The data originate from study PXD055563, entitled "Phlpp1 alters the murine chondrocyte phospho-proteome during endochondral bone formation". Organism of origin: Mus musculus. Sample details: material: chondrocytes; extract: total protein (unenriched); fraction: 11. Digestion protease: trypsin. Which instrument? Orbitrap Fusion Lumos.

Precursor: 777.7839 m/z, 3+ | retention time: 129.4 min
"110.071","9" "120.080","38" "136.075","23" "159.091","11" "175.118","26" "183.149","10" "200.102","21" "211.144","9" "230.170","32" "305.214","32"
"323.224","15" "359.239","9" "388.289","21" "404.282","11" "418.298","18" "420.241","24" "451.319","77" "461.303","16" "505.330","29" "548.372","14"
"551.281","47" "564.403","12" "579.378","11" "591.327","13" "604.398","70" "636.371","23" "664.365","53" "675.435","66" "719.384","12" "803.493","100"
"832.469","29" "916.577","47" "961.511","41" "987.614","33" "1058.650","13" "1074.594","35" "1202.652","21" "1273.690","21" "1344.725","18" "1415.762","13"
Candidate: [TMTpro]-SLVAQLAAAQLELQMTALR
Confidence: 98%
PTMs: a TMTpro tag on the N-terminus; Molecular formula: C96[13C]7H180N26[15N]2O30S; Protein's organism: Mus musculus; Neutral mass: 2330.330 Da
Assigned peaks: y1 = 175.118, AQ internal = 200.102, tag ion = 305.214, y3 = 359.239, b2 = 505.330, y5 = 591.327, b3 = 604.398, b4 = 675.435, y6 = 719.384, b5 = 803.493, y7 = 832.469, b6 = 916.577, y8 = 961.511, b7 = 987.614, b8 = 1058.650, y9 = 1074.594, y10 = 1202.652, y11 = 1273.690, y12 = 1344.725, y13 = 1415.762